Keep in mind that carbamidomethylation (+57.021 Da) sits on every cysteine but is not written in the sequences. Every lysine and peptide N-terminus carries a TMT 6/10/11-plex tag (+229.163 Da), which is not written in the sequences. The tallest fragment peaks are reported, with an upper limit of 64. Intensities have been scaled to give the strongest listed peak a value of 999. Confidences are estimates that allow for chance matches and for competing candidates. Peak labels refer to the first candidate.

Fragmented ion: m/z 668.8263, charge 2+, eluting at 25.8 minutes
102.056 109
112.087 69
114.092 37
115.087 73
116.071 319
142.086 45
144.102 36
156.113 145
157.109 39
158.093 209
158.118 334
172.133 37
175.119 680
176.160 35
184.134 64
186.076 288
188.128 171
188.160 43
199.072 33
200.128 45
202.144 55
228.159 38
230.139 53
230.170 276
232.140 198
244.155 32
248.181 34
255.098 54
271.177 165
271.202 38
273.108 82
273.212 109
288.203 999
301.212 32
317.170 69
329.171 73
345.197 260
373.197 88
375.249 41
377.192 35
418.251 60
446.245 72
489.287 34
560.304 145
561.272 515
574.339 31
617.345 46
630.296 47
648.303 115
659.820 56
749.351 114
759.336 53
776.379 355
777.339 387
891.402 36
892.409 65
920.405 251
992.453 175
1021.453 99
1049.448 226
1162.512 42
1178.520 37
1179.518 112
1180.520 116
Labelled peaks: {"y1+": 175.12, "y2+": 288.20, "y4+": 560.30, "y6+": 776.38, "y7+": 891.40, "y8+": 992.45, "b1+": 345.20, "b2+": 446.25, "b3+": 561.27, "b4+": 648.30, "b6+": 920.41, "b7+": 1049.45, "y1-H2O+": 157.11, "y1-NH3+": 158.09, "y2-NH3+": 271.18, "b4-H2O+": 630.30, "b5-H2O+": 759.34, "a2+": 418.25, "a6+": 892.41, "a7+": 1021.45, "precursor-H2O++": 659.82, "internal-EE[+14.0157]-H2O": 255.10, "internal-EE[+14.0157]": 273.11, "E immonium": 102.06, "R-NH3 immonium": 112.09, "whole tag": 230.17}
Best hit: DTDSEE[+14.0157]EIR [90%]
Modifications: methylation on E6
Precursor neutral mass: 1335.638 Da

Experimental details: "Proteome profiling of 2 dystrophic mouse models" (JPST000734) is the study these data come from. The sample was prepared from Mus musculus. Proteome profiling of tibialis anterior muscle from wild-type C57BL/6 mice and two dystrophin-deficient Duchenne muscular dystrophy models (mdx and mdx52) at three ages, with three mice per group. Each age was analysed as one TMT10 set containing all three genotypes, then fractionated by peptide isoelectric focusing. Recorded for this sample: strain: C57BL/6 background; material: tibialis anterior muscle; health: mixed: healthy and Duchenne muscular dystrophy models; multiplexed genotypes: wild type, mdx, mdx52 (3 mice each); fraction: IEF fraction 07. The peptides come from proteins digested with trypsin. Spectra were acquired by HCD fragmentation; the instrument was Q Exactive.